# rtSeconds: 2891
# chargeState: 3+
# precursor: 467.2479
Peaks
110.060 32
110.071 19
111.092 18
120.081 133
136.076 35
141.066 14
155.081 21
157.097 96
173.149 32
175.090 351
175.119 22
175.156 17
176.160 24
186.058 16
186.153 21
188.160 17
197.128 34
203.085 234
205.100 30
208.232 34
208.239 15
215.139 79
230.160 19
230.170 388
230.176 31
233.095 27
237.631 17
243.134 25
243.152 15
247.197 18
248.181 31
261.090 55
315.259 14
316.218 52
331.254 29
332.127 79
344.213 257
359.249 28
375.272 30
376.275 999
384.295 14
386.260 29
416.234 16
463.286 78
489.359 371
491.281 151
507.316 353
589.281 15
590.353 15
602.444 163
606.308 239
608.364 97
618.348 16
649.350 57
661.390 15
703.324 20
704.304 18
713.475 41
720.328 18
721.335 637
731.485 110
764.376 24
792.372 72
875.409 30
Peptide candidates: {"[TMT6plex]-NFDDATMK[TMT6plex]": "99%"}
Formula: C55[13C]8H100N12[15N]2O19S
Calculated mass: 1398.7219 Da
Precursor error: -0.0 ppm
Explained intensity: 61%
Bond coverage: 7 of 7
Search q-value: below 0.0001
Protein: Calponin-2 (CNN2, Q99439)
Protein positions: 153-160
Residues whose order the peaks leave open: none
Identified fragments: 120.081 = imm. F, 205.100 = internal TM-CO, 230.170 = whole tag, 233.095 = internal TM, 316.218 = a1, 344.213 = b1, 359.249 = y1-NH3, 376.275 = y1, 463.286 = a2, 491.281 = b2, 507.316 = y2, 589.281 = b3-NH3, 590.353 = y3-H2O, 606.308 = b3, 608.364 = y3, 661.390 = y4-H2O, 703.324 = b4-H2O, 704.304 = b4-NH3, 721.335 = b4, 764.376 = a5, 792.372 = b5, 875.409 = b6-H2O

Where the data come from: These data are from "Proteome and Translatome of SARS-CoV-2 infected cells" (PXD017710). The sample was taken from Homo sapiens. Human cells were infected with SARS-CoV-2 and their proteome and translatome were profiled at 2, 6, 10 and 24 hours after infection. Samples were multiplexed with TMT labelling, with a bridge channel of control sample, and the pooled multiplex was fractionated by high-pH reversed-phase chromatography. Recorded for this sample: run type: fraction series; material: cells; fraction: 3. Proteolytic enzyme: trypsin. Instrument and fragmentation method: Q Exactive HF, HCD.